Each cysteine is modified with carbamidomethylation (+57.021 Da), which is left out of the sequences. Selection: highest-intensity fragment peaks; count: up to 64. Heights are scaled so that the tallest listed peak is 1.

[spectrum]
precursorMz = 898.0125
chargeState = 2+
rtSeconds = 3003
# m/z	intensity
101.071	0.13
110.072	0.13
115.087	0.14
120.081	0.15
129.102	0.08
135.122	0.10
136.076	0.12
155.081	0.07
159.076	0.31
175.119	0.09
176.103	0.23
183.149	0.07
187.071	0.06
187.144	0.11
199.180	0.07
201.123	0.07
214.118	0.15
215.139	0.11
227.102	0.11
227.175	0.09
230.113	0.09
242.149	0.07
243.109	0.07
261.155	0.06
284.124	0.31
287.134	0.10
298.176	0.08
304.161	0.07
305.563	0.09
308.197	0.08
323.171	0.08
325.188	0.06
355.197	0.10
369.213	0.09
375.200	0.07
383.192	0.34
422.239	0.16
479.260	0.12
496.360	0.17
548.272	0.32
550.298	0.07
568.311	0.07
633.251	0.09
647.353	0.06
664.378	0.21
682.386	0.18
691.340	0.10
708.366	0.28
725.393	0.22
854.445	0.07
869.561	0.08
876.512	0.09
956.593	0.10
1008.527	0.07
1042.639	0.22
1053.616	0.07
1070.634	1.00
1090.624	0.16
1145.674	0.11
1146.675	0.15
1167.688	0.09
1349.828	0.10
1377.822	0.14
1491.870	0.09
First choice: ILIRPLYSNPPLNGAR(cit)
Est. probability: 90%
Chemical formula: C82H135N23O22; Error: -2.6 ppm; Intensity explained: 48%; Cleavages seen: 9 of 15; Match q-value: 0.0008; Species: Mus musculus; Neutral mass: 1794.010 Da
Fragment ions:
m/z 136.076: imm. Y
m/z 159.076: y1-NH3
m/z 176.103: y1
m/z 199.180: a2
m/z 227.175: b2
m/z 230.113: y2-NH3
m/z 243.109: int NGA
m/z 287.134: y3-NH3
m/z 304.161: y3
m/z 308.197: int PPL
m/z 325.188: int PLN
m/z 422.239: int NPPL
m/z 479.260: int PPLNG
m/z 496.360: b4
m/z 550.298: int PPLNGA
m/z 708.366: y7-NH3
m/z 725.393: y7
m/z 869.561: b7
m/z 956.593: b8
m/z 1042.639: a9
m/z 1053.616: b9-NH3
m/z 1070.634: b9
m/z 1167.688: b10
m/z 1349.828: a12
m/z 1377.822: b12
m/z 1491.870: b13

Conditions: organism=Mus musculus. The sample: treatment: pulsed SILAC heavy lysine diet. Peptides were produced with trypsin as the protease. Precursors were fragmented using HCD.